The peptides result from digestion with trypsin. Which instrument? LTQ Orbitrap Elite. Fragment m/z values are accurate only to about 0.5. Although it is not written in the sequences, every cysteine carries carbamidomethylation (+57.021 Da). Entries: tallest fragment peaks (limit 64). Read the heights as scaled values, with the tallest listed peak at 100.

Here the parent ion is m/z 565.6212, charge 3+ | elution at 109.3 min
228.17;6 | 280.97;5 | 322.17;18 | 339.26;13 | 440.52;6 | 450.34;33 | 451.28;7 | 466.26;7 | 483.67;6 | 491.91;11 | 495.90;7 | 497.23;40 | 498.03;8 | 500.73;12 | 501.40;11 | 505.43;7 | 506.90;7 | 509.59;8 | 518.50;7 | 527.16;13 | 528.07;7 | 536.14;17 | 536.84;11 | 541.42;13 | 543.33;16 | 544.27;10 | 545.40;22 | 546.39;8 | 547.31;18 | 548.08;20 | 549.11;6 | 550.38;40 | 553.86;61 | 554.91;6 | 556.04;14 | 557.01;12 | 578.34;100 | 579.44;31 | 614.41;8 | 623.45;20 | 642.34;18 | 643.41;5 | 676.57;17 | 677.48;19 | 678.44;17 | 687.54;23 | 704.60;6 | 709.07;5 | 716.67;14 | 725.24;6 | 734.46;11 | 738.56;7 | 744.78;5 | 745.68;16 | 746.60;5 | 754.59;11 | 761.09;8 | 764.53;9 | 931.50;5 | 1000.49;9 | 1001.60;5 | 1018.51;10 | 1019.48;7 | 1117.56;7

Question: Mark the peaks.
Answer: y2 at 322.17, y3 at 450.34, y4 at 578.34, y5 at 677.48, y5++ at 339.26, y6 at 764.53, y8++ at 483.67, y12++ at 734.46, b2 at 228.17, b5 at 642.34, b8 at 931.50, b8++ at 466.26, b9 at 1018.51, b9++ at 509.59, b10 at 1117.56, b11++ at 623.45, b12++ at 687.54, b13++ at 761.09, b9-H2O at 1000.49, b9-H2O++ at 500.73, b10-H2O++ at 550.38, b11-H2O++ or a5 at 614.41, y3 M+1 at 451.28, y4 M+1 at 579.44, b5 M+1 at 643.41, b9-H2O M+1 at 1001.60, b9 M+1 at 1019.48

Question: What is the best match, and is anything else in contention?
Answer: VKWDISDSSVQQFR [0.99]

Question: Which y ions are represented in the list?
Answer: y2, y3, y4, y5, y6, y8 and y12.

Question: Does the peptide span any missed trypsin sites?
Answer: No cut occurred after K2, so the count is 1.